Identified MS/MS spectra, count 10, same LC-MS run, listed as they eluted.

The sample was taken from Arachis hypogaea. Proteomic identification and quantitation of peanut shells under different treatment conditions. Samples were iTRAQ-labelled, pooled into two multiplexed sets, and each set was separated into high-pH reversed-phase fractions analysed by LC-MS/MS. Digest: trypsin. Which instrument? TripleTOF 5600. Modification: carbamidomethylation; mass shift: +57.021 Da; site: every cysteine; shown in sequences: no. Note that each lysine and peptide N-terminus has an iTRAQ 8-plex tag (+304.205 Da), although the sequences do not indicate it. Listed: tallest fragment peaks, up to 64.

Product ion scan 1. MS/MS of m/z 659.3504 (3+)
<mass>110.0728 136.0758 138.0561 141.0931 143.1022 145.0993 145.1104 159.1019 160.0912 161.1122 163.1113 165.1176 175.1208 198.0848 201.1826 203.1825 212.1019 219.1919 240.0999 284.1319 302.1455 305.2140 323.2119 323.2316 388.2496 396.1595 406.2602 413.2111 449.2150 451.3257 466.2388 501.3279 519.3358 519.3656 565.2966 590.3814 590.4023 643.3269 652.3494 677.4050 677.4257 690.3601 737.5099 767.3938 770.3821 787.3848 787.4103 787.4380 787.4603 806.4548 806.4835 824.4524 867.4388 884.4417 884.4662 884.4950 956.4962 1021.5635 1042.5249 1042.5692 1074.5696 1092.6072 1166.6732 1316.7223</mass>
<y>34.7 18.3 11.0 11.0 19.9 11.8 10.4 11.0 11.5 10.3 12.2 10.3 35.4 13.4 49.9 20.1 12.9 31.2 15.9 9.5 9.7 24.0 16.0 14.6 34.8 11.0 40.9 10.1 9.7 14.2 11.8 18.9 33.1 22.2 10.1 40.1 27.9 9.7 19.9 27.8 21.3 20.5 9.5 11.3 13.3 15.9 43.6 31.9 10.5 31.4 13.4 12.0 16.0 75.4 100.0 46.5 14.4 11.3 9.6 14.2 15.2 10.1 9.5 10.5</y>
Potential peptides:
1. TIASEQSAPPNSNSIR (confidence 99%)
Calculated mass: 1975.0277 Da; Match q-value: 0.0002; Order not shown by the fragments: N11-I15
Annotation:
884.4662,y8
787.4103,y7
406.2602,b1
590.3814,b3
175.1208,y1
519.3358,b2
806.4548,b5
677.4050,b4
305.2140,cleaved tag
690.3601,y6
501.3279,b2-H2O
867.4388,y8-NH3
1074.5696,b8-H2O
770.3821,y7-NH3
1021.5635,b7
1042.5249,y10

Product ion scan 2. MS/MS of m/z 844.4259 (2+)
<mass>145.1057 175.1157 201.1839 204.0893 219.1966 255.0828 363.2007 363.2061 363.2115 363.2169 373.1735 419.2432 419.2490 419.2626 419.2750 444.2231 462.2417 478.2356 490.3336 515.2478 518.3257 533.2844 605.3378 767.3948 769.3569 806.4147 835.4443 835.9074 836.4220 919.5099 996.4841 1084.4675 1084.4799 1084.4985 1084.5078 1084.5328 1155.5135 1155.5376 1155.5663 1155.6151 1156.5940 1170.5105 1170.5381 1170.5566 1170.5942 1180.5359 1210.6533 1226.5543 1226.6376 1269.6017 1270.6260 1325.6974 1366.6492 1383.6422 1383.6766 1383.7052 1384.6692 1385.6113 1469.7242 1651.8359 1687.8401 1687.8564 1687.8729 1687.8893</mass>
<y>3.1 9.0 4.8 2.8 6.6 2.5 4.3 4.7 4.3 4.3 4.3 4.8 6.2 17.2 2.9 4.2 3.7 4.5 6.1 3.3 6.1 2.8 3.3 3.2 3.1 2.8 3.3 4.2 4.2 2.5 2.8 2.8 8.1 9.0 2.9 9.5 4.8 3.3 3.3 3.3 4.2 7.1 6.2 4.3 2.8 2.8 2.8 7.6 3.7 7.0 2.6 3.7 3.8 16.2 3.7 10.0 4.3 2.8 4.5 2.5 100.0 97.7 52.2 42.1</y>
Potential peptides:
1. NVSSNIQYDSTR (confidence 90%)
Calculated mass: 1686.8480 Da; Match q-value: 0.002; Order not shown by the fragments: N5-I6, Q7-Y8, S10-T11
Annotation:
1687.8564,p
175.1157,y1
1269.6017,y11
419.2490,b1
1170.5381,y10
490.3336,a2
518.3257,b2
363.2007,y3
835.9074,p-NH3^2
769.3569,y6
996.4841,y8
1210.6533,b8
919.5099,b6

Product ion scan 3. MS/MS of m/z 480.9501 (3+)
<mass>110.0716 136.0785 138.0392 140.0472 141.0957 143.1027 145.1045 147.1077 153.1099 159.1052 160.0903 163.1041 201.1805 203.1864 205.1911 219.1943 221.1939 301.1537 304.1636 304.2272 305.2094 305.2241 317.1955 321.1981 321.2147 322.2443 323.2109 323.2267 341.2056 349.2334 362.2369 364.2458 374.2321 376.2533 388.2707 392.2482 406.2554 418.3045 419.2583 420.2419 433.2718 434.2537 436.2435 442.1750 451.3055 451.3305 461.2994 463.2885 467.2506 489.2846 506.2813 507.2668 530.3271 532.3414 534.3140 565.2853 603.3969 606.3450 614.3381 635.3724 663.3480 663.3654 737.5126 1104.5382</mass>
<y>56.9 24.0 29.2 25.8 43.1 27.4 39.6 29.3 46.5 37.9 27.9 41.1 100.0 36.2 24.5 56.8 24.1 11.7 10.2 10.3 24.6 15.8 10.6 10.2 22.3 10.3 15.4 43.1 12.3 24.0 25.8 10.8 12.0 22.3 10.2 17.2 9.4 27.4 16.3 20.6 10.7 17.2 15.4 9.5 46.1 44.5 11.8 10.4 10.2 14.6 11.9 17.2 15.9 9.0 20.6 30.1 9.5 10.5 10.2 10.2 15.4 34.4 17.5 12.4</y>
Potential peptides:
1. AGTTPSNGK (confidence 90%)
Calculated mass: 1439.8194 Da; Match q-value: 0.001; Order not shown by the fragments: P5-K9
Annotation:
376.2533,b1
534.3140,b3
433.2718,b2
635.3724,b4

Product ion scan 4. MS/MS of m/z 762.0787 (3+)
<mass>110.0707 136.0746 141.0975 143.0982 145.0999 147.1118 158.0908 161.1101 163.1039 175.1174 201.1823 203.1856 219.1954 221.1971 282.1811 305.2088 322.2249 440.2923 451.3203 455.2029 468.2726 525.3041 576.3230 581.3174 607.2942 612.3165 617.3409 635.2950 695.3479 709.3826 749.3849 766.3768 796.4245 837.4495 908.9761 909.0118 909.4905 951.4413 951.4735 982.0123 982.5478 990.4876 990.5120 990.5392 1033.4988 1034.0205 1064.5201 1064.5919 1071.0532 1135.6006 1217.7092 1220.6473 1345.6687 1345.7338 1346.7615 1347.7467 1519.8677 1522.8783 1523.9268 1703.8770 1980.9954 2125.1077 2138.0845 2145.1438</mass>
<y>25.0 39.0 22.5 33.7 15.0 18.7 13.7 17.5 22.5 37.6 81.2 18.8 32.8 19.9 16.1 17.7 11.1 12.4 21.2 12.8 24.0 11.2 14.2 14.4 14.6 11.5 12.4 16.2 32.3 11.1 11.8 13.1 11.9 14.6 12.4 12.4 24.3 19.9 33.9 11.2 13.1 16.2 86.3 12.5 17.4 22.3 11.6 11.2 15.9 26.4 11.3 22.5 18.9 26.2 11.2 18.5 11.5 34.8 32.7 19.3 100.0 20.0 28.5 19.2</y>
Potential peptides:
1. YGSGGGRPLALGQAGGVGYSR (confidence 90%)
Calculated mass: 2283.2027 Da; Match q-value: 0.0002; Order not shown by the fragments: S3-R7, P8-L9, G12-Q13, G15-S20
Annotation:
136.0746,immonium Y
175.1174,y1
951.4735,y10
695.3479,y7
1135.6006,y12
1345.7338,y14
468.2726,b1
1220.6473,b10
282.1811,internal PLA
158.0908,y1-NH3
766.3768,y8
908.9761,y20^2
525.3041,b2

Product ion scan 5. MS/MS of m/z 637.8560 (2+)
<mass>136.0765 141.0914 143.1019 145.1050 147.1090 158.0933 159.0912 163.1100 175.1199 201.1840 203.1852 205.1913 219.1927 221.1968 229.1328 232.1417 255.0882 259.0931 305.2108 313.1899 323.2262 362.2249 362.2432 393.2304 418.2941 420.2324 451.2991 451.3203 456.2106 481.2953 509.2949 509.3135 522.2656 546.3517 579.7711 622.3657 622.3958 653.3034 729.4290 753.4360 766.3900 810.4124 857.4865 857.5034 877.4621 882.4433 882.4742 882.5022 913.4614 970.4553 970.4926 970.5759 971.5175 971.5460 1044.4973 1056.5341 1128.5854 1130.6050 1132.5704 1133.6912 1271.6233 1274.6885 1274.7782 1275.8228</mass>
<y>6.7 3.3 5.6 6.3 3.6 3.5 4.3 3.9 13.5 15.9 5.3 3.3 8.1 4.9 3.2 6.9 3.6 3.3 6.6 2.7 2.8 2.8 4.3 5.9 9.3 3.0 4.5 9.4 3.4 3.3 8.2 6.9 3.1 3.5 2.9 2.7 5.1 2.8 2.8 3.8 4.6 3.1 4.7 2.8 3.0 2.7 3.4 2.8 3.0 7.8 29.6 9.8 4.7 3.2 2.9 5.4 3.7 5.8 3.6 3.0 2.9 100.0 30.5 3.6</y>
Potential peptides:
1. GFIMEFAR (confidence 90%)
Calculated mass: 1273.6796 Da; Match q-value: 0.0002; Order not shown by the fragments: F6-A7
Annotation:
1274.6885,p
175.1199,y1
509.2949,b2
393.2304,y3
622.3958,b3
766.3900,y6
753.4360,b4
158.0933,y1-NH3
882.4742,b5
229.1328,y2-NH3
522.2656,y4
913.4614,y7
653.3034,y5

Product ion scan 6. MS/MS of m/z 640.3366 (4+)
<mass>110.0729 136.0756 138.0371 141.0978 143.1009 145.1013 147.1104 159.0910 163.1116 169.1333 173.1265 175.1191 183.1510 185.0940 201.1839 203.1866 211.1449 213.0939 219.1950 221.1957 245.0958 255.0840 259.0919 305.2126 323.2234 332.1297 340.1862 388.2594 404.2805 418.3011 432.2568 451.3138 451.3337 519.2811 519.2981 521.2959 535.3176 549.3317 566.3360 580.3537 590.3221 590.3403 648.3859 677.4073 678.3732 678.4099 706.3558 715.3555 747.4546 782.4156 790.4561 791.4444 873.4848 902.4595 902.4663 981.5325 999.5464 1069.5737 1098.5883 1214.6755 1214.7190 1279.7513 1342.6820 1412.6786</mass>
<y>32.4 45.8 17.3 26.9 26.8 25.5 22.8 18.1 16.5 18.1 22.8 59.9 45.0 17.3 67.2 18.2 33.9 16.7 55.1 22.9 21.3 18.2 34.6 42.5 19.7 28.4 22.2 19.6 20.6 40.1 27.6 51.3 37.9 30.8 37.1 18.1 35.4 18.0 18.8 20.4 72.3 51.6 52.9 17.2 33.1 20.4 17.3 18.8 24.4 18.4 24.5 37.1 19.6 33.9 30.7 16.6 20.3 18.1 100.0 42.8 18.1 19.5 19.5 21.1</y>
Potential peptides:
1. IMEHSPVPM[+15.9949]SPLESLASSAVR (confidence 99%)
Calculated mass: 2557.3187 Da; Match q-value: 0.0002; Order not shown by the fragments: H4-S5, P6-V7, P8-M9, P11-E13, S14-L15, S18-V20
Annotation:
1098.5883,b7
590.3221,y6
175.1191,y1
305.2126,cleaved tag
418.3011,b1
902.4595,y9-NH3
678.3732,b3
110.0729,immonium H
519.2811,y5
902.4663,b5
432.2568,y4
790.4561,y8
340.1862,internal PLE
1342.6820,b9
715.3555,b10^2
549.3317,b2
706.3558,b10-H2O^2
981.5325,b6-H2O

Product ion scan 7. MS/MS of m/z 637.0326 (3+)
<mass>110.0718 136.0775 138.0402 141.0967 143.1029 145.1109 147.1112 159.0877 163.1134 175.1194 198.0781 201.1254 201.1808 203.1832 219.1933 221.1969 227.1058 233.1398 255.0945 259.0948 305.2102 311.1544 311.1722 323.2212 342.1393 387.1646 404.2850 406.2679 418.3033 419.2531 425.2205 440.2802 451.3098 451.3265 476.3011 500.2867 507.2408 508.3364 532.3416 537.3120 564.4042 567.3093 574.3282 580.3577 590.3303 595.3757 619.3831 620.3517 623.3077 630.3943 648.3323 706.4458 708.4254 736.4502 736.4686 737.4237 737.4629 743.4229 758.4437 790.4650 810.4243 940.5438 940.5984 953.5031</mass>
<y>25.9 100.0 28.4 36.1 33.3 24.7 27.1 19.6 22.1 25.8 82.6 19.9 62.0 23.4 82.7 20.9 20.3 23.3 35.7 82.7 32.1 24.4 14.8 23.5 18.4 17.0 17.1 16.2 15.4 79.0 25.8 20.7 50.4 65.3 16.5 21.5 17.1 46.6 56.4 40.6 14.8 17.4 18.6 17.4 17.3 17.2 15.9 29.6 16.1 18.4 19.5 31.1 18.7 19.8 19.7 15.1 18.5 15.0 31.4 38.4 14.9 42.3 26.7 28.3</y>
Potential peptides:
1. SDLLGYVVYSGK (confidence 98%)
Calculated mass: 1908.0818 Da; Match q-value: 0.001; Order not shown by the fragments: S1-L3, L4-G5, Y6-V8
Annotation:
136.0775,immonium Y
451.3265,y1
508.3364,y2
790.4650,b5
758.4437,y4
620.3517,b3
595.3757,y3

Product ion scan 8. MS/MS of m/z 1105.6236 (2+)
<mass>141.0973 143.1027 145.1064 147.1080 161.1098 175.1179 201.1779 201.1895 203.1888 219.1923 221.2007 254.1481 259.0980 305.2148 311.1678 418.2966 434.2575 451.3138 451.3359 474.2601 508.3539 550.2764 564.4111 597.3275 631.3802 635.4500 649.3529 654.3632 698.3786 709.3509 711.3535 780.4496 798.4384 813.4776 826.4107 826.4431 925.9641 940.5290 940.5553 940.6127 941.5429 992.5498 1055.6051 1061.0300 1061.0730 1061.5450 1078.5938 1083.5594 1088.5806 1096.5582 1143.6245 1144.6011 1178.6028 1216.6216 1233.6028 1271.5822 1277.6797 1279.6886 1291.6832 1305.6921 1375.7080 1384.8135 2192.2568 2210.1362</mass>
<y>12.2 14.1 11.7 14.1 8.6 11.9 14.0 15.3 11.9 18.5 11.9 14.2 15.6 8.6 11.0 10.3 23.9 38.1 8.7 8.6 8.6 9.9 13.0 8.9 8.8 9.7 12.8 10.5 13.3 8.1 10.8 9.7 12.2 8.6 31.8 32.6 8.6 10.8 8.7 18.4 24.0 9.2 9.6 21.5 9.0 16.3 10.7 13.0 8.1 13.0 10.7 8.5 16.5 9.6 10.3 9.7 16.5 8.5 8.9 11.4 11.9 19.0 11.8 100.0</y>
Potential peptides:
1. EYTGAPYFAAISALK (confidence 99%)
Calculated mass: 2209.2244 Da; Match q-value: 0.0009; Order not shown by the fragments: G4-A5, P6-F8, I11-S12
Annotation:
451.3138,y1
826.4107,b5
434.2575,b1
1384.8135,y10
698.3786,b3
564.4111,y2
798.4384,a5
1375.7080,b10
1233.6028,b8
635.4500,y3
597.3275,b2
305.2148,cleaved tag

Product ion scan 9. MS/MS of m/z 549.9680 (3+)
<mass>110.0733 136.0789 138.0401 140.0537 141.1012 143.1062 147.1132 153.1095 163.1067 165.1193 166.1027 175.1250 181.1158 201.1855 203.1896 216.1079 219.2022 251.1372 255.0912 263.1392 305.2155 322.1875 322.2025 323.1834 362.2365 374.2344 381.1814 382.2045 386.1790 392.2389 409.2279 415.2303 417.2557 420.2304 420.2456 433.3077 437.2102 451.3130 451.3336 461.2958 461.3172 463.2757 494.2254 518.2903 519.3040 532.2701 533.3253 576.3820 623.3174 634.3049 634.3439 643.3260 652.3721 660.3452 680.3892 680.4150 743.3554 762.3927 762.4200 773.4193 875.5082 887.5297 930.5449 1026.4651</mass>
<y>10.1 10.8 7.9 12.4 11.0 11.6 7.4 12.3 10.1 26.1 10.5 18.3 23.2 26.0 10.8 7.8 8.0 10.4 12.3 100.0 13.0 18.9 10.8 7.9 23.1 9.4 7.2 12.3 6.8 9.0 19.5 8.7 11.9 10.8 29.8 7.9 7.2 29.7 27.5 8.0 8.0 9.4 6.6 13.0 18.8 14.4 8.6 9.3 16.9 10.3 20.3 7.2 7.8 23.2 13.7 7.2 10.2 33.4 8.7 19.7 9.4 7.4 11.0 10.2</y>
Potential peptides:
1. DVDQLLQDIER (confidence 99%)
Calculated mass: 1646.8782 Da; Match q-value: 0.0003; Order not shown by the fragments: L6-Q7, D8-R11
Annotation:
762.3927,b4
420.2456,b1
634.3439,b3
773.4193,y6
519.3040,b2
532.2701,y4
305.2155,cleaved tag
392.2389,a1

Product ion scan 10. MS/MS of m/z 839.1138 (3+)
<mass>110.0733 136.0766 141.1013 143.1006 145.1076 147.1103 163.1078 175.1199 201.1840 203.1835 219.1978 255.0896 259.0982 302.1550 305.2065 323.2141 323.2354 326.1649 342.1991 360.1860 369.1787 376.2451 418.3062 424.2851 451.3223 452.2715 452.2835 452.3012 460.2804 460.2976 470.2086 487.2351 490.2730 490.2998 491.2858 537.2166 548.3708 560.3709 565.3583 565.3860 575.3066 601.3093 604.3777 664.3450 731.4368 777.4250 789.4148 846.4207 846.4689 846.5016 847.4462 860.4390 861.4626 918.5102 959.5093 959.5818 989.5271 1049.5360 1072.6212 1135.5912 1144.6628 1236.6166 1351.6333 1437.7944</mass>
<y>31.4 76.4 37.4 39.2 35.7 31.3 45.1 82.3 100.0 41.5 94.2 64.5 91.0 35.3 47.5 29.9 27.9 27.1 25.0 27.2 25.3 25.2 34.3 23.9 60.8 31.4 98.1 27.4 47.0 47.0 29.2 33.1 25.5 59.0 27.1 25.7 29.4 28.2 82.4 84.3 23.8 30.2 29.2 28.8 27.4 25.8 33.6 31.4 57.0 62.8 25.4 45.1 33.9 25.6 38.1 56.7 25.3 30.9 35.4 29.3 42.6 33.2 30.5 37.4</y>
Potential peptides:
1. FIPFNQLDTFQADVDAITR (confidence 99%)
Calculated mass: 2514.3061 Da; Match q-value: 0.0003; Order not shown by the fragments: P3-L7, F10-Q11, D13-V14, A16-T18
Annotation:
452.2835,b1
565.3583,b2
175.1199,y1
460.2804,y4
860.4390,y8
789.4148,y7
1236.6166,y11
1351.6333,y12
1135.5912,y10
424.2851,a1
575.3066,y5